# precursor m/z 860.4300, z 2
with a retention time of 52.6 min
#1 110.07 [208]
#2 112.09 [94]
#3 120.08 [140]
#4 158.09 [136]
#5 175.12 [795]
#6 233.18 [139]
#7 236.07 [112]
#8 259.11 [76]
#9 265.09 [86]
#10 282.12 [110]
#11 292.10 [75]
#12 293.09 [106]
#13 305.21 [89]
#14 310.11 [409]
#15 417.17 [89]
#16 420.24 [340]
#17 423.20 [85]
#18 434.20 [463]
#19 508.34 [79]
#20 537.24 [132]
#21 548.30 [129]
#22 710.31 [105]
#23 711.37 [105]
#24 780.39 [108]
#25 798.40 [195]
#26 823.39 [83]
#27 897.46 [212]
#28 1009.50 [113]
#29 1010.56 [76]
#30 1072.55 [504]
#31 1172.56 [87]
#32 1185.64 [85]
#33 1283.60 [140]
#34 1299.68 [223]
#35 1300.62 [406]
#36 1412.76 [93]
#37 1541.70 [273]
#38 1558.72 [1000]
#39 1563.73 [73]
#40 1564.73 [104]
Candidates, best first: {"[+304.2071]-DQYSVIFESGDR": 0.99}
Formula: C69[13C]7H115N17[15N]2O26 | Monoisotopic mass: 1718.8436 Da | Bonds covered: 8 of 11 | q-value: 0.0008 | Protein match: Eukaryotic translation initiation factor 3 subunit B (EIF3B, P55884) | Taxon: Homo sapiens | Observed mass: 1718.845 Da | Order not shown by the fragments: F7-E8, S9-D11
Identified fragments:
112.09 immonium R-NH3
120.08 immonium F
158.09 y1-NH3
175.12 y1
305.21 tag ion
417.17 y4-NH3
420.24 b1
434.20 y4
548.30 b2
710.31 y6
711.37 b3
780.39 b4-H2O
798.40 b4
823.39 y7
897.46 b5
1009.50 y9
1172.56 y10
1283.60 y11-NH3
1300.62 y11

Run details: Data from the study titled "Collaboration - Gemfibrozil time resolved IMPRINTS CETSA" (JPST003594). The biological source of the sample is Homo sapiens. The sample: strain: PC3; fraction: 5. The proteins underwent trypsin digestion. Mass spectrometer Q Exactive, fragmentation HCD.